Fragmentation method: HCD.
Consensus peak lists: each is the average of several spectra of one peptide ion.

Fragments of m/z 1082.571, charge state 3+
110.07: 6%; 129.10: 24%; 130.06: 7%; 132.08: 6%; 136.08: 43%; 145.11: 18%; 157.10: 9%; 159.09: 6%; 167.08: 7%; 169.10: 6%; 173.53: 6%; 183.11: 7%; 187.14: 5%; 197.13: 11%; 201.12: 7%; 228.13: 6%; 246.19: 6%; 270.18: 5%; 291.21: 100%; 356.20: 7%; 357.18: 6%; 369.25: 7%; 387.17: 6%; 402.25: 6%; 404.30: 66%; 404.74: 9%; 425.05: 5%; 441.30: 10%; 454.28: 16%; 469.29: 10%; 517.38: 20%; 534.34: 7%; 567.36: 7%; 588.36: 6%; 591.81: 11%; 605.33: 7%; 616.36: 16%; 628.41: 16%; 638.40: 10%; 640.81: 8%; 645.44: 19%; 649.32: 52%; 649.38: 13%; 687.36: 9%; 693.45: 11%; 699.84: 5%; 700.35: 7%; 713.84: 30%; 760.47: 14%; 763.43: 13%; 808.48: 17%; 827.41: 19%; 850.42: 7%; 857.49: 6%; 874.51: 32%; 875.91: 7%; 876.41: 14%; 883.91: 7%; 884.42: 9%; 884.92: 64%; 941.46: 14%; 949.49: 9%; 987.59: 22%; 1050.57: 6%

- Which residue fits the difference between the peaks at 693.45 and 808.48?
  Here the gap is 115.03, a match for aspartate (D) with its residue mass of 115.03.

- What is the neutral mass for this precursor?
  3244.691 Da [(m/z − 1.00728) × 3].

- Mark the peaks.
  y1 (291.21), y2 (404.30), y3 (517.38), y4 (645.44), y5 (760.47), y6 (874.51), y7 (987.59), b3 (693.45), b4 (808.48), b4++ (404.74), b7++ (591.81), b8++ (649.32), b9++ (713.84), b11++ (827.41), b12++ (884.92), b13++ (941.46), y4-NH3 (628.41), y6-NH3 (857.49), b8-NH3++ (640.81), b12-H2O++ (875.91), b12-NH3++ (876.41), LN internal (228.13), ELN internal (357.18), imm. Y (136.08), cleaved tag (145.11)

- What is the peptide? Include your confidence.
  [iTRAQ4plex]-YIK[iTRAQ4plex]DMNEDELNDIYTLLNDQIIK[iTRAQ4plex]
How sure: 0.99

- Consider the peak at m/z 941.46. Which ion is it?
  m/z 941.46, ion b13++, the first 13 residues (YIKDMNEDELNDI), charge 2+.

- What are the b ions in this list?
  b3, b4, b7, b8, b9, b11, b12 and b13.

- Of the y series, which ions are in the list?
  y1, y2, y3, y4, y5, y6 and y7.